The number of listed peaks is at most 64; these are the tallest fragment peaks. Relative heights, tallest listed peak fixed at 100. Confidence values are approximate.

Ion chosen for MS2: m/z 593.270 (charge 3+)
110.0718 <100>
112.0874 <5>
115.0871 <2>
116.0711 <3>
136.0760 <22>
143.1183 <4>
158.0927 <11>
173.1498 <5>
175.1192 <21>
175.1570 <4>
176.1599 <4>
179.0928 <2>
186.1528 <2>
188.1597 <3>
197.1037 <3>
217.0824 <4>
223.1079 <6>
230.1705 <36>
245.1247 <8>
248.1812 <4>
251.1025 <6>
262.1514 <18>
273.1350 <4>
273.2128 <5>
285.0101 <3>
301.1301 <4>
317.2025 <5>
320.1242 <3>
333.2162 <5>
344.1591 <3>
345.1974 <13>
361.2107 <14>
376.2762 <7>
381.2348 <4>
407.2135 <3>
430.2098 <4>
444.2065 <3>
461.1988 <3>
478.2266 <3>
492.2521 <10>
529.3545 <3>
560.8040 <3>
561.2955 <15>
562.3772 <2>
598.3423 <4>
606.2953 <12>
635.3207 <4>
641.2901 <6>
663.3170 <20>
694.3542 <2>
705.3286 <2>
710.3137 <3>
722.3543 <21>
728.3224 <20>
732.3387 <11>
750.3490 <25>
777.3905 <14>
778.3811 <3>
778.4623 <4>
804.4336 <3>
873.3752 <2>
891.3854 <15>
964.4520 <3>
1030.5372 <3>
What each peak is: {"175.1192": "y1", "262.1514": "y2", "478.2266": "y4", "641.2901": "y5", "728.3224": "y6", "891.3854": "y7", "361.2107": "b1", "492.2521": "b2", "606.2953": "b3", "663.3170": "b4", "750.3490": "b5", "444.2065": "b6^2", "158.0927": "y1-NH3", "245.1247": "y2-NH3", "461.1988": "y4-NH3", "710.3137": "y6-H2O", "873.3752": "y7-H2O", "732.3387": "b5-H2O", "333.2162": "a1", "635.3207": "a4", "722.3543": "a5", "217.0824": "SE internal", "223.1079": "YS-CO internal", "251.1025": "YS internal", "273.1350": "HY-CO internal", "301.1301": "HY internal", "110.0718": "imm(H)", "112.0874": "imm(R-NH3)", "136.0760": "imm(Y)", "230.1705": "tag ion"}
Peptide call: [TMT6plex]-MMNGSHYSYSESR - 0.99
Elemental formula: C71[13C]4H113N20[15N]O25S2 | Matched intensity: 74% | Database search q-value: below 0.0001 | Taxon: Mus musculus | Measured neutral mass: 1776.788 Da | Residues whose order the peaks leave open: S10-E11

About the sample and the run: Source organism: Mus musculus. Sample conditions: material: skeletal muscle. Digestion was done with trypsin. The instrument in this experiment was Q Exactive HF.